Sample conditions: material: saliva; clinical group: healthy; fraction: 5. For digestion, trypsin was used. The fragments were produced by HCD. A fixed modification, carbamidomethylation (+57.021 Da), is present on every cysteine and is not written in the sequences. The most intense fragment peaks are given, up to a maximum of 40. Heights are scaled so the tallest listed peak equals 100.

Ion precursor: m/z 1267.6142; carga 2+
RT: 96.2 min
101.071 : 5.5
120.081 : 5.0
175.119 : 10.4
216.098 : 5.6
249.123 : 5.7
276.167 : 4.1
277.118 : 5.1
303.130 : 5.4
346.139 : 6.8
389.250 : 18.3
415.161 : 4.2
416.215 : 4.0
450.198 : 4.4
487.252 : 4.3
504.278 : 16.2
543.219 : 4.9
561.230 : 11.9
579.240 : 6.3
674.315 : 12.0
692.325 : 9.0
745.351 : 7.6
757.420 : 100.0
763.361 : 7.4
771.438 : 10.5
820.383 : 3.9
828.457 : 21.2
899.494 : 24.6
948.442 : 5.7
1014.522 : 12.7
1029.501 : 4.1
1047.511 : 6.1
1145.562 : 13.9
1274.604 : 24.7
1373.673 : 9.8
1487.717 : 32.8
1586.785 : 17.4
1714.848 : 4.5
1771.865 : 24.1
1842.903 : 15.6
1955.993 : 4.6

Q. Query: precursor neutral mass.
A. Mass (neutral) 2533.214 Da, computed as (m/z − 1.00728) × 2.

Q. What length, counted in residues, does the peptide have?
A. Length: 24 residues.

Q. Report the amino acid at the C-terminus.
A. It is arginine (R).

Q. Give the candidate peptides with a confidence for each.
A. EFSSQLAGQVNVEMDAAPGVDLTR
Probability: 0.99

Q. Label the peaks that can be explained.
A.
y1 175.119
y2 276.167
y3 389.250
y4 504.278
y7 757.420
y8 828.457
y9 899.494
y10 1014.522
y11 1145.562
y12 1274.604
y13 1373.673
y14 1487.717
y15 1586.785
y16 1714.848
y17 1771.865
y18 1842.903
y19 1955.993
b2 277.118
b5 579.240
b6 692.325
b7 763.361
b8 820.383
b9 948.442
b10 1047.511
y4-17 487.252
b3-18 346.139
b5-18 561.230
b6-18 674.315
b7-18 745.351
b10-18 1029.501
a2 249.123
SQ internal 216.098
SSQ internal 303.130
SSQL internal 416.215
FSSQ internal 450.198
imm Q 101.071
imm F 120.081

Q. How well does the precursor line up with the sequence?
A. The expected m/z is 1267.6132, making the error +0.8 ppm.

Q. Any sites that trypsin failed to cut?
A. None.

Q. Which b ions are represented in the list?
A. b2, b5, b6, b7, b8, b9 and b10.

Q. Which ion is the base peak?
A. m/z 757.420 is assigned as y7, that is, the last 7 residues (PGVDLTR), charge 1+.